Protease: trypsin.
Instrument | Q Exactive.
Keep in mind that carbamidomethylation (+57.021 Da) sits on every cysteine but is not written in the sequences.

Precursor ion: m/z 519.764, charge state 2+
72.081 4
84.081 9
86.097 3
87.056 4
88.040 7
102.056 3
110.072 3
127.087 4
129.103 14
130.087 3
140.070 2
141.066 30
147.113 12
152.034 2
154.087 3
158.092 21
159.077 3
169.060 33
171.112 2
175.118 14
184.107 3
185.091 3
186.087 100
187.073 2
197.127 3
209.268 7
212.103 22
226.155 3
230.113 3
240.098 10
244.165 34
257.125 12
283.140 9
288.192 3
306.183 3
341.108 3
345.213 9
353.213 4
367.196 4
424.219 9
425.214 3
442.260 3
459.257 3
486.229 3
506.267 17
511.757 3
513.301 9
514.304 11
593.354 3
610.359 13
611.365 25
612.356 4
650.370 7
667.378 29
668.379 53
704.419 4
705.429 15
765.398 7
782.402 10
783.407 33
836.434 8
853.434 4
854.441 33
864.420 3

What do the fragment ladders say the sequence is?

Converting the precursor at m/z 519.764 (2+) to neutral mass gives 1037.513 Da.

We read the y series from the C-terminus, starting from water plus a proton (19.018):
y1 147.113: +128.095 = K
y2 244.165: +97.052 = P
y3 345.213: +101.048 = T
y5 513.301: +168.088 = a gap that may be A + P (this step gives no order)
y6 610.359: +97.058 = P
y7 667.378: +57.019 = G
y8 782.402: +115.024 = D
y9 853.434: +71.032 = A
The whole peptide (MH+) lies 185.09 above the last y ion, matching a gap that may be A + N, or G + Q (this step gives no order)

b series read N-terminus first; origin at a proton (1.007):
b2 186.087: +185.080 = a gap that may be A + N, or G + Q (this step gives no order)
b3 257.125: +71.038 = A

These singly charged ions give only part of the sequence: <185.080>ADGP<168.088>TPK.

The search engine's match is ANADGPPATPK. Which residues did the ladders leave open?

- AN: calculated 185.080, observed 185.080
- PA: calculated 168.090, observed 168.088
The whole peptide comes to 1037.514 Da, against 1037.513 measured.

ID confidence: 99%
Fragment assignments: Imm-K-NH3 at 84.08; Imm-N at 87.06; Imm-D at 88.04; y1-H2O at 129.10; y1-NH3 at 130.09; y1 at 147.11; a2 at 158.09; int(AD-CO) at 159.08; b2-NH3 at 169.06; b2 at 186.09; int(AD) at 187.07; y2-H2O at 226.16; b3-NH3 at 240.10; y2 at 244.17; b3 at 257.13; y3 at 345.21; int(PPAT) at 367.20; y5 at 513.30; y6 at 610.36; y7 at 667.38; y8 at 782.40; y9 at 853.43